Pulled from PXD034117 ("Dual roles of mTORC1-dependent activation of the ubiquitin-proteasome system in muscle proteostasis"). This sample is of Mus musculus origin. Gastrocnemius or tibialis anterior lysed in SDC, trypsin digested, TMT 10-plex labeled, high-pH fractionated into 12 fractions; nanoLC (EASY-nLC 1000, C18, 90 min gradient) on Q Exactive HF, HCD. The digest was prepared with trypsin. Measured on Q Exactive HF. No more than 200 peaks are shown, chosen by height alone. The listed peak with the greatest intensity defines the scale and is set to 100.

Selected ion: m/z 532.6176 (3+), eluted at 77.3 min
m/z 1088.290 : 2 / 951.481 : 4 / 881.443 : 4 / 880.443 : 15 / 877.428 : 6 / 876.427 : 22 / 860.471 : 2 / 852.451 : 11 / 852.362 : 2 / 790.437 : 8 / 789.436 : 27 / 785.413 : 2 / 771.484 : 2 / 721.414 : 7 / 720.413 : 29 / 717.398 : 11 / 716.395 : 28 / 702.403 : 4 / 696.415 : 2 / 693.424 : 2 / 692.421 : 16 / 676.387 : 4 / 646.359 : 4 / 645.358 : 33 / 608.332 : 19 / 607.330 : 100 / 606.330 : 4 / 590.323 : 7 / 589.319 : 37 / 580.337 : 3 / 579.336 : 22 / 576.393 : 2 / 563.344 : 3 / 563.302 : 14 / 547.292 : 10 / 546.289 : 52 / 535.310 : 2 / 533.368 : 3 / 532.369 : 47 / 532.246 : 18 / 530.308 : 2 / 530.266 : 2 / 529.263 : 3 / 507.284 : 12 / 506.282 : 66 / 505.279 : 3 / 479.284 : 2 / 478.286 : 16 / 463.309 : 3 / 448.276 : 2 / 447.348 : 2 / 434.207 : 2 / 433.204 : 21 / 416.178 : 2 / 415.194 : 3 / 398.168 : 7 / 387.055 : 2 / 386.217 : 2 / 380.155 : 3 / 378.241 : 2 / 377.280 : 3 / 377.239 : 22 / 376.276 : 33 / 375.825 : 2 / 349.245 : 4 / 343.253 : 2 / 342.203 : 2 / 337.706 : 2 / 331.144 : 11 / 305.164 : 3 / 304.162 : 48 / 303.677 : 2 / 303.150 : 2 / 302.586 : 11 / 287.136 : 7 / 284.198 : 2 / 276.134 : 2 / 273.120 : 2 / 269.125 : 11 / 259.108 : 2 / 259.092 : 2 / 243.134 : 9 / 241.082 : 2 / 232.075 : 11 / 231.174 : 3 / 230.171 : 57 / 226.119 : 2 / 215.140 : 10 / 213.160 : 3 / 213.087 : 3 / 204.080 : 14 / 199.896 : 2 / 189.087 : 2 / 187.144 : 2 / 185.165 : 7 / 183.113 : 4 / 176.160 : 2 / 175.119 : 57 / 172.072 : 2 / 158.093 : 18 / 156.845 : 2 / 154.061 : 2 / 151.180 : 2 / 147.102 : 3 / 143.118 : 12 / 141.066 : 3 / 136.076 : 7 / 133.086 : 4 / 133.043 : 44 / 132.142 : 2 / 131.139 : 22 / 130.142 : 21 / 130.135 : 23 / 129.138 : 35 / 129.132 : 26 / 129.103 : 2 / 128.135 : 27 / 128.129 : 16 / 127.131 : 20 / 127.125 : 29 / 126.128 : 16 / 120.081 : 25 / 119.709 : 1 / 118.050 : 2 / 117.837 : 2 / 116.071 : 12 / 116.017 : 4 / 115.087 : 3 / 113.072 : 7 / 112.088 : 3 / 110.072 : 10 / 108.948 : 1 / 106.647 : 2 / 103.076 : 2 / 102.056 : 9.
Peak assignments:
ion	m/z
b3	607.33
b2	506.28
intact tag	230.17
y1	175.12
y4	546.29
y2	304.16
C(cam) immonium	133.04
b3-H2O	589.32
reporter	129.14
y5	645.36
reporter	127.13
b4	720.41
y6	716.40
reporter	128.14
reporter	129.13
F immonium	120.08
reporter	130.14
a3	579.34
y7	876.43
reporter	131.14
b1	377.24
reporter	130.14
y3	433.20
reporter	127.13
b3 13C	608.33
y1-NH3	158.09
reporter	128.13
a2	478.29
reporter	126.13
a4	692.42
b5	880.44
internal-C[Carbamidomethyl]A-CO	204.08
b2 13C	507.28
internal-C[Carbamidomethyl]A	232.08
internal-C[Carbamidomethyl]AV	331.14
y6 13C	717.40
a5	852.45
y4 13C	547.29
internal-TL	215.14
internal-LE	243.13
E immonium	102.06
y2-NH3	287.14
b4 13C	721.41
internal-VL-CO	185.17
b3-H2O 13C	590.32
y7 13C	877.43
b6	951.48
b4-H2O	702.40
y5 13C	646.36
b5 13C	881.44
a1	349.25
a3 13C	580.34
internal-VL	213.16
y2 13C	305.16
y3-H2O	415.19
R-NH3 immonium	112.09
intact tag 13C	231.17
y4-NH3	529.26
internal-TL-CO	187.14
y3 13C	434.21
internal-EE-H2O	241.08
internal-VLE	342.20
a4 13C	693.42
reporter 13C	132.14
internal-EE	259.09
internal-AVL	284.20
y3-NH3	416.18
y4-NH3 13C	530.27
b1 13C	378.24
Proposed sequence: [TMT6plex]-FETLC[Carbamidomethyl]AVLEER
Chance of being right: 0.99
Runners-up: nothing close
Modifications: a TMT 6/10/11-plex tag on the N-terminus and carbamidomethylation on C5; Calculated mass: 1594.8228 Da; Precursor mass error: +5.1 ppm; Bonds covered: 10 of 10; Source protein: Tripartite motif-containing protein 54 (Trim54, Q9ERP3); Location: 217-227; Species: Mus musculus